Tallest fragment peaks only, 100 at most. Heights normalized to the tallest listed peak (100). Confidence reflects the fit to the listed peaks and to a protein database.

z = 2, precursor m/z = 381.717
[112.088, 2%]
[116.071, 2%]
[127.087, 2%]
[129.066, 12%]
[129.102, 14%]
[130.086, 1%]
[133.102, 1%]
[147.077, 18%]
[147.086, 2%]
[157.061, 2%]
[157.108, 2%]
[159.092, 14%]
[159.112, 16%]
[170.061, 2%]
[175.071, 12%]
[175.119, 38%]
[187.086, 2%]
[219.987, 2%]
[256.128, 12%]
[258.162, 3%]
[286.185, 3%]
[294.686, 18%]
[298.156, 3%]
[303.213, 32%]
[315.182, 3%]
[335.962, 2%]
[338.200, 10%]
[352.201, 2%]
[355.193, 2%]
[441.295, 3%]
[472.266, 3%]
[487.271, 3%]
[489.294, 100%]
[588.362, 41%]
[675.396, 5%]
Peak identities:
y1+: 175.119
y2+: 303.213
y3+: 489.294
y4+: 588.362
y4++: 294.686
y5+: 675.396
y5++: 338.200
b2+: 175.071
y1-H2O+: 157.108
y2-NH3+: 286.185
y3-NH3+: 472.266
b2-H2O+: 157.061
b3-H2O+: 256.128
a2+: 147.077
int(WK): 315.182
imm(R-NH3): 112.088
imm(W): 159.092
Best match: SSVWKR, probability 99%
Formula: C34H55N11O9; Explained intensity: 81%; Neutral mass: 761.419 Da

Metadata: Source organism: Homo sapiens. Digestion was done with trypsin. The fragmentation method was HCD.